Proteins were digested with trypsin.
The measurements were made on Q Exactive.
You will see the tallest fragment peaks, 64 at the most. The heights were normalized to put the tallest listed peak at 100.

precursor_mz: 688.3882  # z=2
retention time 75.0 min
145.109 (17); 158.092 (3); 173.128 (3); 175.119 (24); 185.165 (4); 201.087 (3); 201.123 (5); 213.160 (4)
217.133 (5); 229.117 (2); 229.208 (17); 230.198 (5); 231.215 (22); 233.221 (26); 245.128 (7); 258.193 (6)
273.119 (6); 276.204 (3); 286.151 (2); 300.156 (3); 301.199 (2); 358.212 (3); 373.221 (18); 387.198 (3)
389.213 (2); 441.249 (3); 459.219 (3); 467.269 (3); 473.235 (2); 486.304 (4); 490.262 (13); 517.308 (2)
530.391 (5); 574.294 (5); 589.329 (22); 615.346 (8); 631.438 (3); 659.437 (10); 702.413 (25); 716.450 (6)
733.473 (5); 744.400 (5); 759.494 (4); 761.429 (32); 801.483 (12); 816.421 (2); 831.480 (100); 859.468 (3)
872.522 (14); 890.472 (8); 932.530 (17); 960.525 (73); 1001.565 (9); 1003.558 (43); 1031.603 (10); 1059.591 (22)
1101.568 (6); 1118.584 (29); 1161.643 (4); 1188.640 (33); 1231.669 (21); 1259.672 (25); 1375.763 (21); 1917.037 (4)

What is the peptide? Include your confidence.
[iTRAQ4plex]-IN[Deamidated]LEPFITQR
Conf.: 99%

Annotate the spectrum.
145.109 intact tag, 158.092 y1-NH3, 175.119 y1, 230.198 a1, 258.193 b1, 286.151 y2-NH3, 358.212 internal PFI, 373.221 b2, 387.198 y3-NH3, 486.304 b3, 490.262 internal FITQ, 517.308 y4, 615.346 b4, 744.400 y6-NH3, 761.429 y6, 859.468 b6, 890.472 y7, 1003.558 y8, 1118.584 y9, 1375.763 precursor

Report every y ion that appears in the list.
y1, y4, y6, y7, y8 and y9.

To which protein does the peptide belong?
(R,R)-butanediol dehydrogenase (budC, Q5FA46), residues 315 to 324.

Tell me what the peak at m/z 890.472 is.
m/z 890.472 is y7: the last 7 residues (EPFITQR), charge 1+.

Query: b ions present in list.
b1, b2, b3, b4 and b6.